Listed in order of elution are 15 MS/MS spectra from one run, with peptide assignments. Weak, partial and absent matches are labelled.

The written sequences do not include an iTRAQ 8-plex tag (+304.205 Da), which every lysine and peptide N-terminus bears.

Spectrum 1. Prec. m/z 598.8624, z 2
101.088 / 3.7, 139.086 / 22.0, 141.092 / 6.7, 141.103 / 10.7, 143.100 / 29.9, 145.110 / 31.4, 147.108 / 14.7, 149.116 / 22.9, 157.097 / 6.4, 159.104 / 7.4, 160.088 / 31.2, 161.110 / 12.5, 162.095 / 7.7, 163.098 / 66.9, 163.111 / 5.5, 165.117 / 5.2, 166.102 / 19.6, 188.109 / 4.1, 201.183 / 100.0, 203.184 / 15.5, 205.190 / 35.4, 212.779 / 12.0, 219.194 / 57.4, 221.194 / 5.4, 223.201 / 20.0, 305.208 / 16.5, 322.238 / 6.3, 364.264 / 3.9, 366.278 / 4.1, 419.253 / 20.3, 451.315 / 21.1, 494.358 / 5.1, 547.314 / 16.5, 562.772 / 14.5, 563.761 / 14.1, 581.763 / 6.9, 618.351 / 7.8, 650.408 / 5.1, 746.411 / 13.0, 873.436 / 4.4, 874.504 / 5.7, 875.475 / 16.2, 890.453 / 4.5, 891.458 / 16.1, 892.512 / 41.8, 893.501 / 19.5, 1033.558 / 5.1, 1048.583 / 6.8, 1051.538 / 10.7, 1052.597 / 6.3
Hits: not identified

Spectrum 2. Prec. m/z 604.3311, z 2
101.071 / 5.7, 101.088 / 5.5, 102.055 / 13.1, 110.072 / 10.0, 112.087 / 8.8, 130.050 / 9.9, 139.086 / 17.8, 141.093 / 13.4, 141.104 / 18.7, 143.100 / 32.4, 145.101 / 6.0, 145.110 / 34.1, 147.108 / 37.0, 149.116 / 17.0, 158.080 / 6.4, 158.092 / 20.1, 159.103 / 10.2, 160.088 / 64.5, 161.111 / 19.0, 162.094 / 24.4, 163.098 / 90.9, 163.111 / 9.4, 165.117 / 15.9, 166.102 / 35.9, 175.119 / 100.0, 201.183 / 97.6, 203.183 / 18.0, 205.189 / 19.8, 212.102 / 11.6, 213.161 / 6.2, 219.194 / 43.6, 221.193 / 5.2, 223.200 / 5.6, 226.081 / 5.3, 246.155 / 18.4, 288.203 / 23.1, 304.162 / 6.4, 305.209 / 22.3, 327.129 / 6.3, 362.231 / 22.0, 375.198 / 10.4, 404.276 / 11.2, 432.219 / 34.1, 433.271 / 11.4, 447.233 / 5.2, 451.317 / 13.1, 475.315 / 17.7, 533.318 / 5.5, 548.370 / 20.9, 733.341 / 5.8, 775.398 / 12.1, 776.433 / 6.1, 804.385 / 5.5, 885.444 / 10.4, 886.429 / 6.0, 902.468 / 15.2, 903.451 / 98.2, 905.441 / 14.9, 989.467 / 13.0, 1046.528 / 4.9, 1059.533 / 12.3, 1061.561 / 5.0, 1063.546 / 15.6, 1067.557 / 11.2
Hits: {"GIVSDQER": "65%"}
Fragment matches:
101.071: Q immonium
102.055: E immonium
112.087: R-NH3 immonium
158.092: y1-NH3
175.119: y1
304.162: y2
305.209: tag ion
362.231: b1
432.219: y3
475.315: b2
733.341: y6
776.433: b5

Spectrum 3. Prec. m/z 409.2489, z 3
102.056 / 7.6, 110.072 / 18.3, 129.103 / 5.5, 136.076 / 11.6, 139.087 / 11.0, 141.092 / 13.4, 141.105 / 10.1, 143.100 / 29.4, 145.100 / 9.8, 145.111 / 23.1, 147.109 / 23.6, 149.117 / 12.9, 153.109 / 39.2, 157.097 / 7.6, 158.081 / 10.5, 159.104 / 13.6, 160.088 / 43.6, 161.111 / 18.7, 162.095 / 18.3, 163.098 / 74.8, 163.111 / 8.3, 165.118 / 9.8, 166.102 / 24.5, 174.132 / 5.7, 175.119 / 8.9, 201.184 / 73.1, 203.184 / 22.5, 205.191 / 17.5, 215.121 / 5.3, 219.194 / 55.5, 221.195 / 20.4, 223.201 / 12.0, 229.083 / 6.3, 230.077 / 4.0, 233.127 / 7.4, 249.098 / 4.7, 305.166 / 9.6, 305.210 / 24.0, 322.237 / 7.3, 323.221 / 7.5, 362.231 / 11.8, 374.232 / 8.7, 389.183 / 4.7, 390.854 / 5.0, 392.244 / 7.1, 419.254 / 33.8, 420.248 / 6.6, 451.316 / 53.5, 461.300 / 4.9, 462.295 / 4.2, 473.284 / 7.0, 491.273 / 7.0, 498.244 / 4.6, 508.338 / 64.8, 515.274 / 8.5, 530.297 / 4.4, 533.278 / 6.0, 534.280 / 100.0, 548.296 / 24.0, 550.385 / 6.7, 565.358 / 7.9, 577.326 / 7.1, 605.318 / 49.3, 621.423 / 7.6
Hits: {"ADLGGGK": "40%"}
Fragment matches:
305.210: tag ion
451.316: y1
491.273: b2
508.338: y2
565.358: y3

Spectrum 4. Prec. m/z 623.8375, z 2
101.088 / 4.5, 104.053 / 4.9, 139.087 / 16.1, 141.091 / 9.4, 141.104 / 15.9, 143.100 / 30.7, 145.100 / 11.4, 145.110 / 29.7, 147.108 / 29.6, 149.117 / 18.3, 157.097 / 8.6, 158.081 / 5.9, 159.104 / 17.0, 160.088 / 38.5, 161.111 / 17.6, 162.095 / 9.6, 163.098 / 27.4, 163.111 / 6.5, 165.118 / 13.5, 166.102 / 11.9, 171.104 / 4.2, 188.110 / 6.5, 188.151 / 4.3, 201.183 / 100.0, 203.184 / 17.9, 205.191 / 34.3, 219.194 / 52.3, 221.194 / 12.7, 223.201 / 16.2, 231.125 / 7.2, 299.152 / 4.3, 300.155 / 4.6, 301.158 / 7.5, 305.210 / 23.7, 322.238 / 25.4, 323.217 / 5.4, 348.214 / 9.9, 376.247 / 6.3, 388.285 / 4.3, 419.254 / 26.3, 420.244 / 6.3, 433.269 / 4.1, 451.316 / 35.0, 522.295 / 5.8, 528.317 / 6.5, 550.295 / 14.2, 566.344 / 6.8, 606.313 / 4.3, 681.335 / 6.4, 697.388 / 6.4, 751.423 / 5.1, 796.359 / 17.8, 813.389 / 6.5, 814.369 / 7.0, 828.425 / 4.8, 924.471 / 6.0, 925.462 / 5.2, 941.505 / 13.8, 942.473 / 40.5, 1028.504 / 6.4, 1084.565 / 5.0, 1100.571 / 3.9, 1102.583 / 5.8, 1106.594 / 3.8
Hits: no reliable match

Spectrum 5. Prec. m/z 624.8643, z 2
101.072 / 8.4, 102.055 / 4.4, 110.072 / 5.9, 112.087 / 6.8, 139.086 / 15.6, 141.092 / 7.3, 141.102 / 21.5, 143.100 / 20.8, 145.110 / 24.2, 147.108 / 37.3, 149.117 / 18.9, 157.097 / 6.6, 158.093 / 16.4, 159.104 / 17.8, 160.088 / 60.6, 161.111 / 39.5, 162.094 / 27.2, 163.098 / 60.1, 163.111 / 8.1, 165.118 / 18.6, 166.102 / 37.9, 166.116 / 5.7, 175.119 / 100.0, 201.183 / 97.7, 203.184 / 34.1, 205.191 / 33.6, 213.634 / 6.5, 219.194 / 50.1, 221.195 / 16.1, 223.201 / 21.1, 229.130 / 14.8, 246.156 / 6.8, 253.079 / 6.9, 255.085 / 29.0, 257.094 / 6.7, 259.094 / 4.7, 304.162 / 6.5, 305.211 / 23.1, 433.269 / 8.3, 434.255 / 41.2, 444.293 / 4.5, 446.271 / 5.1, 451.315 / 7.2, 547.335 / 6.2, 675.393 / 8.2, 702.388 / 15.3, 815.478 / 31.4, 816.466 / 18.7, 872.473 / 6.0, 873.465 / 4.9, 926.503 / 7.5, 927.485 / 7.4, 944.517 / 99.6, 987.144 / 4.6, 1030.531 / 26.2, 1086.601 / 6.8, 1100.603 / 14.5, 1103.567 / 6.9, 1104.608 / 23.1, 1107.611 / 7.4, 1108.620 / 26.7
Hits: {"ELQQSIAR": "80%"}
Fragment matches:
101.072: Q immonium
102.055: E immonium
112.087: R-NH3 immonium
158.093: y1-NH3
175.119: y1
229.130: y2-NH3
246.156: y2
305.211: tag ion
434.255: b1
446.271: y4
547.335: b2
675.393: b3
702.388: y6
815.478: y7
872.473: b5-H2O
873.465: b5-NH3

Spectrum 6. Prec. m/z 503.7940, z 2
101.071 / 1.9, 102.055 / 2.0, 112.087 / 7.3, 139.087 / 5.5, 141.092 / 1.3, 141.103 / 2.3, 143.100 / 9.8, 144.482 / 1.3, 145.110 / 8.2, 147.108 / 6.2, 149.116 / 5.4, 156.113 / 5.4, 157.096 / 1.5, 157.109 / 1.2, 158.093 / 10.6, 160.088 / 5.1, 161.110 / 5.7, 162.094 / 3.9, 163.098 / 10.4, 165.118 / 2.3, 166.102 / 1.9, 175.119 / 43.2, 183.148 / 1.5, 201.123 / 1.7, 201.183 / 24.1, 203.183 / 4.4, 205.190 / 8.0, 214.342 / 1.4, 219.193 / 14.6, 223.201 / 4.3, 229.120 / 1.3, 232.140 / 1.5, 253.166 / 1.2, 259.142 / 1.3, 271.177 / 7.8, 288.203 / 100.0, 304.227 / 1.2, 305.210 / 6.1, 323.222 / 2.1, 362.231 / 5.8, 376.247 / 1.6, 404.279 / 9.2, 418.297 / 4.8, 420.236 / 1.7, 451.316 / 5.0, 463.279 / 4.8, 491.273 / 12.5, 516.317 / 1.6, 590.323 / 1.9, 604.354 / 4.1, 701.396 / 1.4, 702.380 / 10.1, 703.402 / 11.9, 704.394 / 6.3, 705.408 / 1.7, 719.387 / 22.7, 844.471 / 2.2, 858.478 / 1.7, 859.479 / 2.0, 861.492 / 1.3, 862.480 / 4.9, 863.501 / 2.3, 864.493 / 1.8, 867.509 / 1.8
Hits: unassigned

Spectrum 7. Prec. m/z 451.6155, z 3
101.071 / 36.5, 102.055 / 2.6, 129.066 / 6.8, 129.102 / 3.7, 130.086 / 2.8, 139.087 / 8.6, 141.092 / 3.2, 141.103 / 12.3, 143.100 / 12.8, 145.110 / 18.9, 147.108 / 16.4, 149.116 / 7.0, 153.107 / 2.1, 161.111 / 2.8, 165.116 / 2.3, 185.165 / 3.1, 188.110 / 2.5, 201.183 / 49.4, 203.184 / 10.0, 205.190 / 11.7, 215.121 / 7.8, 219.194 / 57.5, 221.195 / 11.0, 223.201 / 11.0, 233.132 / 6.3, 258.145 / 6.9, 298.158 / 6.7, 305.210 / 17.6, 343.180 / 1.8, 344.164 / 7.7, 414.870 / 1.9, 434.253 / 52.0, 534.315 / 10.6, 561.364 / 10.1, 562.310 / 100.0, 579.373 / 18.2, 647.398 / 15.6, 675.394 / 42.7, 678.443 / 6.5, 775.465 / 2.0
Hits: unidentified

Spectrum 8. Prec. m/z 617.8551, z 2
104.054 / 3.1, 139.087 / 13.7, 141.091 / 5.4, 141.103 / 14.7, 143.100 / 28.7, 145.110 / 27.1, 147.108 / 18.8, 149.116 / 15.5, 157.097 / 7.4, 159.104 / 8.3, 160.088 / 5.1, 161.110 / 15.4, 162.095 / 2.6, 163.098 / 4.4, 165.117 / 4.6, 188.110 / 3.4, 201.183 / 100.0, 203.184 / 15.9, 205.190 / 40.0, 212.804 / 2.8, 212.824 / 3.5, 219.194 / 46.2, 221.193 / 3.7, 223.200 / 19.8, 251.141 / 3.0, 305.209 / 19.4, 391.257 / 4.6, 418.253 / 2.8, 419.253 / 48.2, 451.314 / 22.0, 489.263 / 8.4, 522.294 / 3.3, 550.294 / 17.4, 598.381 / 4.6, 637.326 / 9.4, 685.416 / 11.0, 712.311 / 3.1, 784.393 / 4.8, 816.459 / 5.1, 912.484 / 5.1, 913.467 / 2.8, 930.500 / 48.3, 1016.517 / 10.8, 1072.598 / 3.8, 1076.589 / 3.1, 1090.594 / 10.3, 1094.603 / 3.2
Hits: no peptide assigned

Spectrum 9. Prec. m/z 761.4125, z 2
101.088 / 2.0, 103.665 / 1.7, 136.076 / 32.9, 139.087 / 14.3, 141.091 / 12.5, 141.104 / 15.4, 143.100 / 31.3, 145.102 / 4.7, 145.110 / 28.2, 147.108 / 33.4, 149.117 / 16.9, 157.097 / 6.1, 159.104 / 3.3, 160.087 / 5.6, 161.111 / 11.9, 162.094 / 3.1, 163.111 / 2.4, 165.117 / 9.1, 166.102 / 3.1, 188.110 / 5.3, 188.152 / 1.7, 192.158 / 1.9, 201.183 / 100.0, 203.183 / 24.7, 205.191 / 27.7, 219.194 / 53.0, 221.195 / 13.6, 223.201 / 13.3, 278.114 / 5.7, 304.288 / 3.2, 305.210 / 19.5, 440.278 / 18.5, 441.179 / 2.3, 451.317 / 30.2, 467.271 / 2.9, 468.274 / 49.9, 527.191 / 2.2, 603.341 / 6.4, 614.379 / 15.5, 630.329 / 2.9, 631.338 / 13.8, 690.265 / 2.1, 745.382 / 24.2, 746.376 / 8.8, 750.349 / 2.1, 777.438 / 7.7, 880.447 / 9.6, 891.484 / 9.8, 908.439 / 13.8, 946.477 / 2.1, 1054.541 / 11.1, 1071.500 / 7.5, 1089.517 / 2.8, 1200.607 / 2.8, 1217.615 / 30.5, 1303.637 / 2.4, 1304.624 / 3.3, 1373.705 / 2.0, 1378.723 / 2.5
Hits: not identified

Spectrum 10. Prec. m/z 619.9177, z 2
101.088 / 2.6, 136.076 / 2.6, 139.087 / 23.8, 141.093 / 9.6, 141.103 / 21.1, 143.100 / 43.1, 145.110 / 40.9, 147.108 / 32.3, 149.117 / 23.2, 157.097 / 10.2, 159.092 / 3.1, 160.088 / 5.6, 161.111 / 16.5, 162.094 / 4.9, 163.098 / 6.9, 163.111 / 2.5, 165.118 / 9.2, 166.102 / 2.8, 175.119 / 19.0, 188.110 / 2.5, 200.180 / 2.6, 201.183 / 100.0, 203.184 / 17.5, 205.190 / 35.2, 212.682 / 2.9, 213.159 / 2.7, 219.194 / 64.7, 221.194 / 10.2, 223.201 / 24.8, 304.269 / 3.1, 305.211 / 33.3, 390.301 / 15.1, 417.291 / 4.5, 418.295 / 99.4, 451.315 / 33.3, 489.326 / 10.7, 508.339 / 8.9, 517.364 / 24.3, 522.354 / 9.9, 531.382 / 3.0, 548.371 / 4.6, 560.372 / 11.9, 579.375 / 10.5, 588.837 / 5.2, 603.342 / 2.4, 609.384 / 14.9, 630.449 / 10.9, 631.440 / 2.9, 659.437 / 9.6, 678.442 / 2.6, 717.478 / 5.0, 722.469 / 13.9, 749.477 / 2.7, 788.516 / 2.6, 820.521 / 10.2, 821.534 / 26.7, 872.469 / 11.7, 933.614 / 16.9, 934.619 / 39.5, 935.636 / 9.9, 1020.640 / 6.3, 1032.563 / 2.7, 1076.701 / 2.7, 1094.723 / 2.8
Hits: unknown

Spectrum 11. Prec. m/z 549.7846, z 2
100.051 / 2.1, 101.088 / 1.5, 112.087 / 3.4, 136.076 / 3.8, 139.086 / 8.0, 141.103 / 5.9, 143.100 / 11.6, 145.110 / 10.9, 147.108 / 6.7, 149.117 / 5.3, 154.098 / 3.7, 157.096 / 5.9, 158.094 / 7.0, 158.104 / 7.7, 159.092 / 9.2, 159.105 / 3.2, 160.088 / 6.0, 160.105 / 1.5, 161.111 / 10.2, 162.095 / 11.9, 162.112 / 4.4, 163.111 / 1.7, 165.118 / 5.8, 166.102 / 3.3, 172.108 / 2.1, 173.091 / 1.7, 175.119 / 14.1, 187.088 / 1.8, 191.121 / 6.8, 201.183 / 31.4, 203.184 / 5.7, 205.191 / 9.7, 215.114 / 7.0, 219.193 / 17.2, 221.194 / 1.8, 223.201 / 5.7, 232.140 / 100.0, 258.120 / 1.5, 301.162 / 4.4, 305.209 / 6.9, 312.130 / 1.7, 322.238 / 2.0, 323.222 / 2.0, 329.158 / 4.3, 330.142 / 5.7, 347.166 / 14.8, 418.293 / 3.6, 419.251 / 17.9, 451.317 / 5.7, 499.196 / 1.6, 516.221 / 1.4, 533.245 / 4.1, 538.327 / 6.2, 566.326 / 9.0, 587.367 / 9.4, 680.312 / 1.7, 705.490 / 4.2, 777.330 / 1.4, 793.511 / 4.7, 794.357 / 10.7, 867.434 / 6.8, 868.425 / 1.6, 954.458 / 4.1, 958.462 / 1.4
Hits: {"GGFPM[Oxidation]GGR": "25%"}
Fragment matches:
112.087: R-NH3 immonium
158.094: y1-NH3
175.119: y1
215.114: y2-NH3
232.140: y2
419.251: b2
516.221: y5-NH3
533.245: y5
538.327: a3
566.326: b3
680.312: y6
867.434: b6

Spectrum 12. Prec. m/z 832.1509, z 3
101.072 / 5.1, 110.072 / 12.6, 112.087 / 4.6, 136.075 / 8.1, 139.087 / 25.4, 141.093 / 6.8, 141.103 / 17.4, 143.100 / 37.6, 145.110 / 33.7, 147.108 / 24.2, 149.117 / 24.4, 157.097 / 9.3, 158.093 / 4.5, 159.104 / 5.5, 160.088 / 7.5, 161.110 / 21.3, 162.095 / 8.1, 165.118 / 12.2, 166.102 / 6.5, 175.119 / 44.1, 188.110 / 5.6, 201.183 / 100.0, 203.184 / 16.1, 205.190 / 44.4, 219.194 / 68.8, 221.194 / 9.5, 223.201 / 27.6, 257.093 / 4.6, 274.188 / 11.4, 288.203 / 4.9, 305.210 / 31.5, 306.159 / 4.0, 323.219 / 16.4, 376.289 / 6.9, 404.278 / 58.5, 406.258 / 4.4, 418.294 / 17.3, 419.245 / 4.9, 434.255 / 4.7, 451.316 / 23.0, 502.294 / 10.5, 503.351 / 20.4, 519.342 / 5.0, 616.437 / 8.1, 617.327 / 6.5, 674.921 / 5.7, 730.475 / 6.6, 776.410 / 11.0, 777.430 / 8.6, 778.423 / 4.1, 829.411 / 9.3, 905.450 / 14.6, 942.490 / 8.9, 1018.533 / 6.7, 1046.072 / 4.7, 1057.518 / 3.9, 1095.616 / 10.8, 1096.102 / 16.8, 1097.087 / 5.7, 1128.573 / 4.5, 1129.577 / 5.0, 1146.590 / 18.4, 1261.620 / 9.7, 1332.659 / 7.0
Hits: not identified

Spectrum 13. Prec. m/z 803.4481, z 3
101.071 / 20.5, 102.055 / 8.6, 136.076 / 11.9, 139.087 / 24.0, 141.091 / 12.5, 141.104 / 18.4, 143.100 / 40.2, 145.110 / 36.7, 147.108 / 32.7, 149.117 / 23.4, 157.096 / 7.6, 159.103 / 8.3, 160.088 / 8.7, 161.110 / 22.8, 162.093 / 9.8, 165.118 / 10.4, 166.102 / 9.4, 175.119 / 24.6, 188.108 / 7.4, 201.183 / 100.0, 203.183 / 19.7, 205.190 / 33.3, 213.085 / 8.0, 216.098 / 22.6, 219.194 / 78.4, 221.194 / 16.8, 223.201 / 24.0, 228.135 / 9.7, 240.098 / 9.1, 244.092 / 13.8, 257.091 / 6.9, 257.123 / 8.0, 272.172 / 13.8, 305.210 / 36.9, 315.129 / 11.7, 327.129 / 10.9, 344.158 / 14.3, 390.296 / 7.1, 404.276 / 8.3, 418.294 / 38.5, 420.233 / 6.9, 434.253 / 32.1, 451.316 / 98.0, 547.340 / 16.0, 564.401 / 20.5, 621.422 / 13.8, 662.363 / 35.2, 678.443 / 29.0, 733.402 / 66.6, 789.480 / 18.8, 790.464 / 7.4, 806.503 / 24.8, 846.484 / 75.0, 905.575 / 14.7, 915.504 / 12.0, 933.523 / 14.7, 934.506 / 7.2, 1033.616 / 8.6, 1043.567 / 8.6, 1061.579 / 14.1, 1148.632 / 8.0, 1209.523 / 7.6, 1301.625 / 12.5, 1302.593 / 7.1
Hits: no reliable match
Several fragments fit a peptide of similar m/z: EIDAISQQANGAVQNLK (3+, m/z 803.12): y1 451.316, b2 547.340, y2 564.401, b3 662.363, y3 678.443, b4 733.402, y4 806.503, b5 846.484, y5 905.575, b6 933.523, b7 1061.579

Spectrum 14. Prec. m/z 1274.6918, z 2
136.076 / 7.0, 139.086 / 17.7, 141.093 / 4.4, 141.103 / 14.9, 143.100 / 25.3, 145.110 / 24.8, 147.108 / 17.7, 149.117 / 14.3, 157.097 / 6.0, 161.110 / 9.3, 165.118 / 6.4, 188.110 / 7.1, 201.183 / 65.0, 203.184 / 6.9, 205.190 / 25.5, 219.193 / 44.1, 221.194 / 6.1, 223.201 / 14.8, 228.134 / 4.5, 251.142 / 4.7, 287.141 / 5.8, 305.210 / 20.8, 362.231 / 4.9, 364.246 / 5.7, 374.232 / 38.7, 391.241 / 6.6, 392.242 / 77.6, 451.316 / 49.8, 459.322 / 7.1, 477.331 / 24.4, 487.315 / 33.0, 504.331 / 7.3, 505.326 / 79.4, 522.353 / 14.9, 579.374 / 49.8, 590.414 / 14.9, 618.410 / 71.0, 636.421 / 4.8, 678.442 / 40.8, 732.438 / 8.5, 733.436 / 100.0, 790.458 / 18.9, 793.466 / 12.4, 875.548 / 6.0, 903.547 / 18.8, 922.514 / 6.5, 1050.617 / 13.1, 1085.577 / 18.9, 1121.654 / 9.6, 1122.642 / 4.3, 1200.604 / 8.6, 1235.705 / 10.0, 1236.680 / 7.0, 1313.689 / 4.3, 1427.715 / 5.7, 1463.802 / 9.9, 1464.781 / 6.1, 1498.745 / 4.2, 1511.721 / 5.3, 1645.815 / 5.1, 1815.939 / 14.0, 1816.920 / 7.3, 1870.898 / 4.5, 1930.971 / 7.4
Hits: {"SIINGIFANLDYEDVGAK selected as M+1": "90%"}
Fragment matches:
136.076: Y immonium
157.097: internal VG
228.134: internal IN
305.210: tag ion
364.246: a1
392.242: b1
451.316: y1
477.331: a2
487.315: b2-H2O
505.326: b2
522.353: y2
579.374: y3
590.414: a3
618.410: b3
678.442: y4
793.466: y5
922.514: y6
1085.577: y7
1200.604: y8
1313.689: y9
1427.715: y10
1498.745: y11
1645.815: y12
1815.939: y14

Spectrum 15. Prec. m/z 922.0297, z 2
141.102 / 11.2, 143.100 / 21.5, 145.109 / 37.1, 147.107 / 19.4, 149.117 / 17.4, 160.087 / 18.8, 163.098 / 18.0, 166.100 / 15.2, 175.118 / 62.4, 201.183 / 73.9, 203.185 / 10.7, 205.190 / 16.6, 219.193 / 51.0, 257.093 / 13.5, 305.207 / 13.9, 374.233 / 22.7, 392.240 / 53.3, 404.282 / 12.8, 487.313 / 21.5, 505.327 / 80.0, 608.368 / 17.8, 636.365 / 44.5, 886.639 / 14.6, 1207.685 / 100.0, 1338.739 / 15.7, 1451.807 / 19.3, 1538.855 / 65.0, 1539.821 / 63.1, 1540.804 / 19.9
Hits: {"SLMPYFLLTQAVR": "60%"}
Fragment matches:
175.118: y1
392.240: b1
487.313: b2-H2O
505.327: b2
608.368: a3
636.365: b3
1207.685: y10
1338.739: y11
1451.807: y12

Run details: Sample: Acanthochromis polyacanthus. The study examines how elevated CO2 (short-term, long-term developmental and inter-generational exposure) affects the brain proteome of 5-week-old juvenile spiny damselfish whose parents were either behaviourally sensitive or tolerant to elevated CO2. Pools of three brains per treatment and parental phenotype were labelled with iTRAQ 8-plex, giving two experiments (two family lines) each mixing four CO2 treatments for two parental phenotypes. The sample was digested using trypsin. Spectra were acquired on Q Exactive HF.